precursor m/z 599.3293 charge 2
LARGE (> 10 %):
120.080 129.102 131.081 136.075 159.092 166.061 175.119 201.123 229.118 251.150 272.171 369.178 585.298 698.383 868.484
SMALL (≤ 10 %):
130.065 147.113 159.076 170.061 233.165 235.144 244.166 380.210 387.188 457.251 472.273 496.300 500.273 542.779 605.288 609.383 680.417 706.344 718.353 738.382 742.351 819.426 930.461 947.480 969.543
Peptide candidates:
1) DLTGIIPTDPR 99%
Mass error: +3.3 ppm
Explained intensity: 56%
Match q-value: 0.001
Precursor neutral mass: 1196.644 Da
Termini: one end was not made by the enzyme
Peak assignments: 131.08 (TG-CO internal), 159.08 (TG internal), 175.12 (y1), 201.12 (a2), 229.12 (b2), 272.17 (y2), 369.18 (b4-H2O), 387.19 (b4), 472.27 (a5), 500.27 (b5), 585.30 (y5), 698.38 (y6), 868.48 (y8), 969.54 (y9)

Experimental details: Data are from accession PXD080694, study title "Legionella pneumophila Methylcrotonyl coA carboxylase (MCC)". Organisms in this study: Legionella pneumophila subsp. pneumophila and Legionella pneumophila subsp. pneumophila str. Philadelphia 1. Sample details: strain: Philadelphia 1 (ATCC 33152); extract: StrepXT affinity purification, SDS-PAGE gel band. The digestion used trypsin. Recorded on Orbitrap Exploris 240.